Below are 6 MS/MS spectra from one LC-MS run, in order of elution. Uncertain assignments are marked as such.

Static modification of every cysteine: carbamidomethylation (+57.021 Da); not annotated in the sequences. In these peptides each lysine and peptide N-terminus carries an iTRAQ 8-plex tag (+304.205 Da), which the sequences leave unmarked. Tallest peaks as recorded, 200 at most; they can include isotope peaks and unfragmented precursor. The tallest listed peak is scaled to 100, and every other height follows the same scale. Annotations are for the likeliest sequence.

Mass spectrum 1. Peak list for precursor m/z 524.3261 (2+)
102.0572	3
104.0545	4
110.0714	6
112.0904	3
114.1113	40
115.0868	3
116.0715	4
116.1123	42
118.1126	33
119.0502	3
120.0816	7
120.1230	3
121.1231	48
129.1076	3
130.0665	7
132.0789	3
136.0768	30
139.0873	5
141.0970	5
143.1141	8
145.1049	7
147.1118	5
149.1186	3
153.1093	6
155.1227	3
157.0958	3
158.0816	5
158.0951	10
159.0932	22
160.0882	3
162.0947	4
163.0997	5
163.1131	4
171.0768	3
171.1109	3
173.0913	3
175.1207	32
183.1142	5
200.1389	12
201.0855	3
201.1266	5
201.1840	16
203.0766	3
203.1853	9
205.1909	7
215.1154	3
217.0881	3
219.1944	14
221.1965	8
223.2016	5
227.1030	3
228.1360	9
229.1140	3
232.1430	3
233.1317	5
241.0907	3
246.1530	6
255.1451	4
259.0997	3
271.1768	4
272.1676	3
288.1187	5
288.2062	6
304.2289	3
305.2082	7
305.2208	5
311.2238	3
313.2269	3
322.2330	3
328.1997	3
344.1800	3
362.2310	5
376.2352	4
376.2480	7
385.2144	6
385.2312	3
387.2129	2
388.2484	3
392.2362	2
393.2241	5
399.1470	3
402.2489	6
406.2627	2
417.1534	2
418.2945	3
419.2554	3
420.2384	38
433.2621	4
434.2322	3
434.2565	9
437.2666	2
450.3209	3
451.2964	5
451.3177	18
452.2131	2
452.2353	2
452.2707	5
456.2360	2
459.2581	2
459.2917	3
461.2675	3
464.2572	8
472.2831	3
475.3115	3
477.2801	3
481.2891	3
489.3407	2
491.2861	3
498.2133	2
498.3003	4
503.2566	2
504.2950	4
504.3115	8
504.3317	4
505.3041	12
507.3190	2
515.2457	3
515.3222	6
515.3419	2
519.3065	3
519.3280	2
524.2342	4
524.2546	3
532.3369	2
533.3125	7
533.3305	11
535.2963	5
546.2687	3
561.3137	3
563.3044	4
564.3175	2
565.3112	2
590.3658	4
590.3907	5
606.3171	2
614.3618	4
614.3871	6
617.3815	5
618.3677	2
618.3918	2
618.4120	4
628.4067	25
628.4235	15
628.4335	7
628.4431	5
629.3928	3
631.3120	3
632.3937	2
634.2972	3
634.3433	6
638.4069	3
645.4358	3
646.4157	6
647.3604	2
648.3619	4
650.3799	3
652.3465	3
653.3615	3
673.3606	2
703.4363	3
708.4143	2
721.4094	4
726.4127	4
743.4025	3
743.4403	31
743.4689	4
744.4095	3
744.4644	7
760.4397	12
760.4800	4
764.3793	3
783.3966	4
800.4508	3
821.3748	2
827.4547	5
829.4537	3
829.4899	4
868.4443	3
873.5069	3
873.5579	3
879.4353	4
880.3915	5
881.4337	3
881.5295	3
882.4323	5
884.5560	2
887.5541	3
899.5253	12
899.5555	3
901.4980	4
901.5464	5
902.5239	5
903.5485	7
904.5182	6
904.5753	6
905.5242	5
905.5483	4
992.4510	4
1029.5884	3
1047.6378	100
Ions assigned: 114.1113 is tag reporter; 116.1123 is tag reporter; 118.1126 is tag reporter; 158.0951 is y1-17; 175.1207 is y1; 228.1360 is int LGG; 271.1768 is y2-17; 288.2062 is y2; 328.1997 is y3-17; 385.2144 is y4-17; 402.2489 is y4; 420.2384 is b1; 498.3003 is y5-17; 515.3222 is y5; 533.3305 is b2; 618.4120 is a3; 628.4067 is y6; 646.4157 is b3; 703.4363 is b4; 760.4397 is b5; 873.5579 is b6
Call: DILGGIR - 85%; or DILGGLR - 10%

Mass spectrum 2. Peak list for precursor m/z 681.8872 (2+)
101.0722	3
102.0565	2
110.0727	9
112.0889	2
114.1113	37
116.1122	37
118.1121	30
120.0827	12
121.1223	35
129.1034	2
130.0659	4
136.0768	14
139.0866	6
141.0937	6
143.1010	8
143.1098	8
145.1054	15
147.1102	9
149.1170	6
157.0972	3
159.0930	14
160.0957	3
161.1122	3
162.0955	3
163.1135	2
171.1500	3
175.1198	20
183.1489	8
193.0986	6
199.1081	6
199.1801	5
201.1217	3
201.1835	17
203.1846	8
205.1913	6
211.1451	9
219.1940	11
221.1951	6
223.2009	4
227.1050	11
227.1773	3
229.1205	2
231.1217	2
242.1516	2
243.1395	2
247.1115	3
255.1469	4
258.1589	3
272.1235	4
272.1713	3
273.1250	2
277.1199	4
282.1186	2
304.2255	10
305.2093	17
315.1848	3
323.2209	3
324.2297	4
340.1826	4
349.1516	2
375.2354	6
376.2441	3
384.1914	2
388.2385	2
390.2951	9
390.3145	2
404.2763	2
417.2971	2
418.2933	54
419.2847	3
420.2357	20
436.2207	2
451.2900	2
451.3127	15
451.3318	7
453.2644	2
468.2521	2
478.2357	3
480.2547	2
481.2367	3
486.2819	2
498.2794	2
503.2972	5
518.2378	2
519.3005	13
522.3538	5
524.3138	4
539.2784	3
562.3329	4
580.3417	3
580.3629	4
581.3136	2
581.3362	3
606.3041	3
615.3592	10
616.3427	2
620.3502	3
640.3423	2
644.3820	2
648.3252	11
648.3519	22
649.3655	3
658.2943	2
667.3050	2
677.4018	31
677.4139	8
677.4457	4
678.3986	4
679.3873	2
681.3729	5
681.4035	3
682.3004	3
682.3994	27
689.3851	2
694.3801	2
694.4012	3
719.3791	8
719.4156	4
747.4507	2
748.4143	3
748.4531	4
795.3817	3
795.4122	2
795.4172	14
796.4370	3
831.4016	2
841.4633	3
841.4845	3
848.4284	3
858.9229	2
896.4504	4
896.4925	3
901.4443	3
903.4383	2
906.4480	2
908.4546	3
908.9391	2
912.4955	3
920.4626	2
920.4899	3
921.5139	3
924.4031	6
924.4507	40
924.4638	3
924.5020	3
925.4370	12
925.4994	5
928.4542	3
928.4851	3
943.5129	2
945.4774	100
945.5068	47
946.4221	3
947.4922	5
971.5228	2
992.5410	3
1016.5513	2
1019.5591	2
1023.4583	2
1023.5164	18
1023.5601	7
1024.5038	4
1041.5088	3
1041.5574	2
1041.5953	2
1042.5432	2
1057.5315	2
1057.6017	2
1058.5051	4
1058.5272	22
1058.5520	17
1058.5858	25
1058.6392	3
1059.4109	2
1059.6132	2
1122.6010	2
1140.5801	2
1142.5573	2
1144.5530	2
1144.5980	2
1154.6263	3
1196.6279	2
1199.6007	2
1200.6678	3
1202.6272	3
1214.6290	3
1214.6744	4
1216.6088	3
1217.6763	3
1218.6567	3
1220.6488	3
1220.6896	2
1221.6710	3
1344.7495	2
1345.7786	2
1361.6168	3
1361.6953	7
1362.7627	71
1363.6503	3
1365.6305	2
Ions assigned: 114.1113 is tag reporter; 116.1122 is tag reporter; 118.1121 is tag reporter; 121.1223 is tag reporter; 175.1198 is y1; 305.2093 is cleaved tag; 390.2951 is a1; 418.2933 is b1; 478.2357 is y4; 606.3041 is y5; 644.3820 is b3; 719.3791 is y6; 831.4016 is y7-17; 848.4284 is y7; 928.4542 is y8-17; 945.4774 is y8; 1057.6017 is b7; 1362.7627 is precursor
Call: IPEIQATMR - 98%

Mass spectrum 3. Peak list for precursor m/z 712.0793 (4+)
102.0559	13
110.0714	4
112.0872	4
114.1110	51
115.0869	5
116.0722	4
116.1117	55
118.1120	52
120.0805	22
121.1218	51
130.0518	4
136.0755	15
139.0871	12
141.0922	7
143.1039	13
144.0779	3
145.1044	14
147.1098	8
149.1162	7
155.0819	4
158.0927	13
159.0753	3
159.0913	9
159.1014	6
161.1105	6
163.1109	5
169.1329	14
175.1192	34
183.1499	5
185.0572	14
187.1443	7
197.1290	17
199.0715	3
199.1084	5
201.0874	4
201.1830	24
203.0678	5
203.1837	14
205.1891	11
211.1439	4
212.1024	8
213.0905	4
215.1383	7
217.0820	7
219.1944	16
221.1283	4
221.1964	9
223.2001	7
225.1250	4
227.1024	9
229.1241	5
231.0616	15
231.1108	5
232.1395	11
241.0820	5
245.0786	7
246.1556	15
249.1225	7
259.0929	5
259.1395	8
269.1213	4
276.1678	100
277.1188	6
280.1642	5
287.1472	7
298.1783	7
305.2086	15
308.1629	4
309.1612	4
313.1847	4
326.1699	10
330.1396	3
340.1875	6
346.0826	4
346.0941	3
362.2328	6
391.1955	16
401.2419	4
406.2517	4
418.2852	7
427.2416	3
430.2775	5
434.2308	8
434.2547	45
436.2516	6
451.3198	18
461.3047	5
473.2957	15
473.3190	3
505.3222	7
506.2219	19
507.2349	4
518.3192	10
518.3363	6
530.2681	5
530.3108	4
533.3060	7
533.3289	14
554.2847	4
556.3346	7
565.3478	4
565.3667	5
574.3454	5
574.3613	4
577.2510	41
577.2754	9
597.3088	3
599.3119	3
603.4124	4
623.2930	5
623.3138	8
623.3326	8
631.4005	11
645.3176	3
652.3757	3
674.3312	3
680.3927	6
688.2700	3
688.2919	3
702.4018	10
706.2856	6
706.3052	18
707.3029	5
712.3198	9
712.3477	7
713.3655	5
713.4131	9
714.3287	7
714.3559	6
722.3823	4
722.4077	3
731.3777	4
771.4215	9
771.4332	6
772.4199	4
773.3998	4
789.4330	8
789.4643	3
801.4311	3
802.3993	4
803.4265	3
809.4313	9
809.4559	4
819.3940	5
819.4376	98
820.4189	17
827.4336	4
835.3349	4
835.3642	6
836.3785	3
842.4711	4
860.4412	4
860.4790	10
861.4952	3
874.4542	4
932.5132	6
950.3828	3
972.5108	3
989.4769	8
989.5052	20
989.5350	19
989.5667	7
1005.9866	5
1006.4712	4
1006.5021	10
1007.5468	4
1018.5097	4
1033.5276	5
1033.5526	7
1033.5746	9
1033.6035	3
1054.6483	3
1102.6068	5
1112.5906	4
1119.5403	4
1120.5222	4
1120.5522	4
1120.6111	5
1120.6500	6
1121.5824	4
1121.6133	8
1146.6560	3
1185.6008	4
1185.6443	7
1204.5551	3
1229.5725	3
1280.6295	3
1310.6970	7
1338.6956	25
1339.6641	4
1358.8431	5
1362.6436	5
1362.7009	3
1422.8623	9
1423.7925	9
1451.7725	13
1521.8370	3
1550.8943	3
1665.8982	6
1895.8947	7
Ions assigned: 102.0559 is immonium E; 112.0872 is immonium R-17; 114.1110 is tag reporter; 116.1117 is tag reporter; 118.1120 is tag reporter; 121.1218 is tag reporter; 158.0927 is y1-17; 175.1192 is y1; 259.1395 is y2-17; 276.1678 is y2; 340.1875 is int PEL; 391.1955 is y3; 434.2547 is b1; 505.3222 is a2; 506.2219 is y4; 533.3289 is b2; 554.2847 is int PELVD; 577.2510 is y5; 680.3927 is b3; 688.2919 is y6-18; 706.3052 is y6; 707.3029 is y6 isotope; 809.4313 is b4; 835.3349 is y7; 950.3828 is y8; 1005.9866 is b14^2; 1112.5906 is b6; 1338.6956 is b8; 1423.7925 is a9; 1451.7725 is b9; 1665.8982 is b11
Call: EVFEFRPELVDDDDEEADDTR - 99%

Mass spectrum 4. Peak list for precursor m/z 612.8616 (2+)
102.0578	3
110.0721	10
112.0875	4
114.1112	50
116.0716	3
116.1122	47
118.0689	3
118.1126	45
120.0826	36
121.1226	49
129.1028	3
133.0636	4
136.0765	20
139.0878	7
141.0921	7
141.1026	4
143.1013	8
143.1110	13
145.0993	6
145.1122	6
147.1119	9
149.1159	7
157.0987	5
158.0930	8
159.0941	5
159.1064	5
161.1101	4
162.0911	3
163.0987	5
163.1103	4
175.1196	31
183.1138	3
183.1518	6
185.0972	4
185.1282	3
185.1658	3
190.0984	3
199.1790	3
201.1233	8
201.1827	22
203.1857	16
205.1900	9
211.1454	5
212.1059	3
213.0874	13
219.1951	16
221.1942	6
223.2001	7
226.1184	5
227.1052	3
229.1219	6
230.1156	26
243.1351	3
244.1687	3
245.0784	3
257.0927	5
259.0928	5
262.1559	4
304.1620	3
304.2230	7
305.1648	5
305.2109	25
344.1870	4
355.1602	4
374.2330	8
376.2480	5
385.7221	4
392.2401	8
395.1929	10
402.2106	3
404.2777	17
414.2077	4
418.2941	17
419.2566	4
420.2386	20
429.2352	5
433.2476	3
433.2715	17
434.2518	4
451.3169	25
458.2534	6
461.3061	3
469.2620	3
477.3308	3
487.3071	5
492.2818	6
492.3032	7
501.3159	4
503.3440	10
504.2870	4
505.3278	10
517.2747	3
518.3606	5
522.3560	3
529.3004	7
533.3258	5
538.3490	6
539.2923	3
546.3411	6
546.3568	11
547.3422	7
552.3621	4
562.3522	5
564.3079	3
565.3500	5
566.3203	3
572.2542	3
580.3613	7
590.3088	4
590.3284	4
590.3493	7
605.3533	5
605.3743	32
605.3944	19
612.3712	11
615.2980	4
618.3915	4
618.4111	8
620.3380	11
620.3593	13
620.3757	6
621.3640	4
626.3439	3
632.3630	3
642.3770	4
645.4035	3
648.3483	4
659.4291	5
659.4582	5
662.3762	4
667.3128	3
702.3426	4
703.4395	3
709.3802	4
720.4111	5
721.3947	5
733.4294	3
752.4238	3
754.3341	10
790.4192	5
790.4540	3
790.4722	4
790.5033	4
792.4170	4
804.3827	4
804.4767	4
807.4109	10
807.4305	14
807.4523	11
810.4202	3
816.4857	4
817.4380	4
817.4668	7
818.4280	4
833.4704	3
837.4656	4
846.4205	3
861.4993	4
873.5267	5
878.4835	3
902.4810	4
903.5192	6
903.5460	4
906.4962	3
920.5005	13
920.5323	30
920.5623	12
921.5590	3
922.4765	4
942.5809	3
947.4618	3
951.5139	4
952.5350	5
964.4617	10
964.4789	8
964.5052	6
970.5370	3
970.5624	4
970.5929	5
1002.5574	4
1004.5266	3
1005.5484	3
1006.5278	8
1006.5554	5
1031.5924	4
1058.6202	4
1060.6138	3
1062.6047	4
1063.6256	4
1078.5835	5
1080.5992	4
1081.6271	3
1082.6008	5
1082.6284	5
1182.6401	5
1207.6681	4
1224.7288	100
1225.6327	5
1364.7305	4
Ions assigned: 112.0875 is immonium R-17; 114.1112 is tag reporter; 116.1122 is tag reporter; 118.1126 is tag reporter; 121.1226 is tag reporter; 158.0930 is y1-17; 175.1196 is y1; 305.1648 is y2-17; 305.2109 is cleaved tag; 418.2941 is b1; 477.3308 is a2; 505.3278 is b2; 605.3743 is y5; 620.3593 is b3; 621.3640 is b3 isotope; 720.4111 is y6; 733.4294 is b4; 790.4192 is y7-17; 790.4722 is b5; 807.4305 is y7; 903.5460 is b6; 1224.7288 is precursor
Call: ISDLGLFR - 90%

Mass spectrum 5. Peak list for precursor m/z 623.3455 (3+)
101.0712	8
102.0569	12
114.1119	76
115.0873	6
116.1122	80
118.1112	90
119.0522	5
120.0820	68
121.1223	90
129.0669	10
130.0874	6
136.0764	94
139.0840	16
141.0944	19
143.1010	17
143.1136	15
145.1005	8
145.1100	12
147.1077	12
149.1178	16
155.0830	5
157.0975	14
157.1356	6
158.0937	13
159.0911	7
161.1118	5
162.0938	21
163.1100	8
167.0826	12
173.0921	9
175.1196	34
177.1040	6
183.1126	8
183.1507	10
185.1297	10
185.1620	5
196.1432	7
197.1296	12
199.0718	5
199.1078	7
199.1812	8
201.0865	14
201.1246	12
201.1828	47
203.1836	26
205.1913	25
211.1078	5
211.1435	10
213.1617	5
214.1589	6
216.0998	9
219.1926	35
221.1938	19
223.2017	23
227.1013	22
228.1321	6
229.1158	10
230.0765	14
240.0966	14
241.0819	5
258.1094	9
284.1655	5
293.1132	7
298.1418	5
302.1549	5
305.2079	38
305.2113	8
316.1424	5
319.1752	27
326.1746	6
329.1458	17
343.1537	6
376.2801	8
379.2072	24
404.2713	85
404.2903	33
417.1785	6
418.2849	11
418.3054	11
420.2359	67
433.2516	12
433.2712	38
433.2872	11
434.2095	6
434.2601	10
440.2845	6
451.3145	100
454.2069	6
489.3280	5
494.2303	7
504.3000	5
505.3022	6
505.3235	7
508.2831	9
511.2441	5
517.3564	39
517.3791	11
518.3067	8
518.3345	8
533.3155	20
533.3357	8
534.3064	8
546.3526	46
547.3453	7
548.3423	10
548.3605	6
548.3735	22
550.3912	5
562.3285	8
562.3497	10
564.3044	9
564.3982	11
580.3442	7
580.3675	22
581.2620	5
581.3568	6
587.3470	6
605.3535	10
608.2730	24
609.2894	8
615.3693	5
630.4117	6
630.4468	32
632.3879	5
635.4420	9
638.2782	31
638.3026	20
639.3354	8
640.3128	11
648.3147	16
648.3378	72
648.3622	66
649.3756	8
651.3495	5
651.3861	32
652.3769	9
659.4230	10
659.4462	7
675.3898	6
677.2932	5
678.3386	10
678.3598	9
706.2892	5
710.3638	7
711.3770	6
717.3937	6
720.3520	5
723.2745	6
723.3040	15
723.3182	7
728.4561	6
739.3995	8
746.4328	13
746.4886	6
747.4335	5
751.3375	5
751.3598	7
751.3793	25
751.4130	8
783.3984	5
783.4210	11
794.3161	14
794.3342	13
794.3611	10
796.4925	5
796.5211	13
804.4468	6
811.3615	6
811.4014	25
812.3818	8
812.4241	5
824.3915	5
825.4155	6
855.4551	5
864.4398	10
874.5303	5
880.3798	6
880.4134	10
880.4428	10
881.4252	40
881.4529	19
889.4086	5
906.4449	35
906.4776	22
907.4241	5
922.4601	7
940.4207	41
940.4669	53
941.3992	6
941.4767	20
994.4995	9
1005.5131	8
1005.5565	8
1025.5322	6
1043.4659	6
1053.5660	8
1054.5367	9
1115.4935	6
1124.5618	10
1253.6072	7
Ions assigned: 101.0712 is immonium Q; 114.1119 is tag reporter; 116.1122 is tag reporter; 118.1112 is tag reporter; 121.1223 is tag reporter; 136.0764 is immonium Y; 158.0937 is y1-17; 175.1196 is y1; 305.2113 is cleaved tag; 433.2516 is y3-18; 433.2712 is b1; 508.2831 is y4; 546.3526 is b2; 639.3354 is y5; 659.4462 is b3; 710.3638 is y6; 728.4561 is b4-18; 824.3915 is y7; 874.5303 is b5; 881.4252 is y8; 994.4995 is y9
Call: QLISQIGNAMGYIR - 65%

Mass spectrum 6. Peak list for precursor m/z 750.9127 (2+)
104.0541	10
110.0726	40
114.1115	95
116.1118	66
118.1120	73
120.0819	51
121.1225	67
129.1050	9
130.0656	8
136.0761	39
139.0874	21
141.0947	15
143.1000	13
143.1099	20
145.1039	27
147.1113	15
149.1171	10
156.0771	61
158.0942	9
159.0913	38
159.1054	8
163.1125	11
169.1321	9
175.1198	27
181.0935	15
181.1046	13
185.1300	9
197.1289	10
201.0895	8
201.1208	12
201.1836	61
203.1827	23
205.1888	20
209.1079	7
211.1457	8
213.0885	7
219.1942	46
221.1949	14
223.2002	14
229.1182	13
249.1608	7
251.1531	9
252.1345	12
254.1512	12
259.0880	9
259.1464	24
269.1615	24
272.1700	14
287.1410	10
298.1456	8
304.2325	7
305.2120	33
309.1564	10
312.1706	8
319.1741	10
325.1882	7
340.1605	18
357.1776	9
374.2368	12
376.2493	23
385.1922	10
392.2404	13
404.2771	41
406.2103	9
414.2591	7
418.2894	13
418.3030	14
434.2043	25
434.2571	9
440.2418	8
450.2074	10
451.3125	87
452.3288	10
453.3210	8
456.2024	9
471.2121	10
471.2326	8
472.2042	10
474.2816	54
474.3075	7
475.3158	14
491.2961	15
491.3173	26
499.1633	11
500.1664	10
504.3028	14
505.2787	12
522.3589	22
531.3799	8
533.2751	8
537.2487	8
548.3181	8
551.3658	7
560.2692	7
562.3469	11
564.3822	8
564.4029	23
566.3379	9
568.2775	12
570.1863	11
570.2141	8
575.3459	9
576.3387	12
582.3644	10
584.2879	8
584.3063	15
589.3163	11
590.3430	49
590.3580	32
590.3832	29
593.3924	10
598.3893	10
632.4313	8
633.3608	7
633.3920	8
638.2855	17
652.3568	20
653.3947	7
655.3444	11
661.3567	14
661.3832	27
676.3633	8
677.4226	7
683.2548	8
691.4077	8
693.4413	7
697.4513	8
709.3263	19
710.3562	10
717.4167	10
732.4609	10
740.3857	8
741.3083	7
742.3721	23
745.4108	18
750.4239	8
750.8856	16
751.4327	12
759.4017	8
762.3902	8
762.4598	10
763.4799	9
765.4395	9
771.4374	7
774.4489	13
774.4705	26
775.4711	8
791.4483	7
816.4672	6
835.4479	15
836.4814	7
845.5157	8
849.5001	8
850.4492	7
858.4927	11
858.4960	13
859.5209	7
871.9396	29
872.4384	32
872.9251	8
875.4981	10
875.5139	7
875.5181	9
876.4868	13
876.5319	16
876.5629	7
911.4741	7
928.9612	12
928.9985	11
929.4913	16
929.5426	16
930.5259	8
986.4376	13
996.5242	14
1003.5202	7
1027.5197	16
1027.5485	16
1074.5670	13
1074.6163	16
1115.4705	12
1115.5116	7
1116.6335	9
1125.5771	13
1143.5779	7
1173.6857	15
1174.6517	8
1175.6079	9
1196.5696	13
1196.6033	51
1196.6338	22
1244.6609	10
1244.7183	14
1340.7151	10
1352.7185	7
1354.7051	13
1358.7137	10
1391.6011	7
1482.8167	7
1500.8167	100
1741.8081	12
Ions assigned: 114.1115 is tag reporter; 116.1118 is tag reporter; 118.1120 is tag reporter; 121.1225 is tag reporter; 158.0942 is y1-17; 159.0913 is immonium W; 175.1198 is y1; 305.2120 is cleaved tag; 376.2493 is b1; 474.2816 is y3; 589.3163 is y4; 652.3568 is b3; 765.4395 is b4; 996.5242 is y7; 1027.5485 is b6; 1125.5771 is y8; 1500.8167 is precursor
Call: AEFIFDWLR - 90%

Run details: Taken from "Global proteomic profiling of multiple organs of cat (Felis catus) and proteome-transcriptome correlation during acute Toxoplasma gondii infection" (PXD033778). This sample is of Felis catus origin. Protease for the digest: trypsin. Source instrument: TripleTOF 5600.